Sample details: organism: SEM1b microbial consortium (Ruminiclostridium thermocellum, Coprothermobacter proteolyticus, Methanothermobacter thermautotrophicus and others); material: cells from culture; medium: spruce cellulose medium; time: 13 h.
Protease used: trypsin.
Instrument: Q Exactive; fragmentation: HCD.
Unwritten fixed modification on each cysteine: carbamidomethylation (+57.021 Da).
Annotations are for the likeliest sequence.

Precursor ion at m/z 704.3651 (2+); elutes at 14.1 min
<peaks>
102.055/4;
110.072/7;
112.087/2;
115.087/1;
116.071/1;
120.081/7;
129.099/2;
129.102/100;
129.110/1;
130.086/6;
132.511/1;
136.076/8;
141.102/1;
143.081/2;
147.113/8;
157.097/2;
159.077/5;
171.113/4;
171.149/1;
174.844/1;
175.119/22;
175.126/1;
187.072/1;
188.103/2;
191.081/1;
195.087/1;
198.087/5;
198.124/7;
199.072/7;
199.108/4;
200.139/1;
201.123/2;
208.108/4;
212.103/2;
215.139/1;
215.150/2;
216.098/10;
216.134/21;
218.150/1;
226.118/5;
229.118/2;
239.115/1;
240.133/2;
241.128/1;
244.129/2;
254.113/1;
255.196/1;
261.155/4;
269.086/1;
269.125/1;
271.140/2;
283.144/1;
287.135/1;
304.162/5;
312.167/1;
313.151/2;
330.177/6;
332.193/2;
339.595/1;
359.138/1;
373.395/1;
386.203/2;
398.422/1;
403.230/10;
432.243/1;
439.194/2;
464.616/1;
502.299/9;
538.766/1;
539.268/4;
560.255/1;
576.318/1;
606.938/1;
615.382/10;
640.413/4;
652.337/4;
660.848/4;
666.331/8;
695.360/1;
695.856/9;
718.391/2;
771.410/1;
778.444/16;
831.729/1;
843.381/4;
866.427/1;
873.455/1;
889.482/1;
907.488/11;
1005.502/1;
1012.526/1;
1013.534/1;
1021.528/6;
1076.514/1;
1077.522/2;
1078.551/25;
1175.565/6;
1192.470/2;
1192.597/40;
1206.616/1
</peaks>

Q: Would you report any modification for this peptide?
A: Negative.

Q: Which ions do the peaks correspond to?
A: 175.12: y1+ +R; 304.16: y2+ +E; 403.23: y3+ +V; 502.30: y4+ +V; 615.38: y5+ +L; 778.44: y6+ +Y; 907.49: y7+ +E; 1021.53: y8+ +N; 1078.55: y9+ +G; 1192.60: y10+ +N; 660.85: y11++ +K; 216.13: b2+ +SK; 330.18: b3+ +N; 1005.50: b9+; 287.14: y2-NH3+; 386.20: y3-NH3+; 889.48: y7-H2O+; 1175.57: y10-NH3+; 652.34: y11-NH3++; 198.12: b2-H2O+; 199.11: b2-NH3+; 312.17: b3-H2O+; 313.15: b3-NH3+; 695.36: precursor-H2O++; 695.86: precursor-NH3++; 201.12: int(VE-CO); 229.12: int(VE); 102.06: imm. E; 112.09: imm. R-NH3; 136.08: imm. Y

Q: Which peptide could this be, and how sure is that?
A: SKNGNEYLVVER (almost certain)

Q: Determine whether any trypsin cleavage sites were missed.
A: Number missed: 1, directly after K2.

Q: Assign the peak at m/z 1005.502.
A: At m/z 1005.502: b9+, corresponding to the first 9 residues (SKNGNEYLV), charge 1+.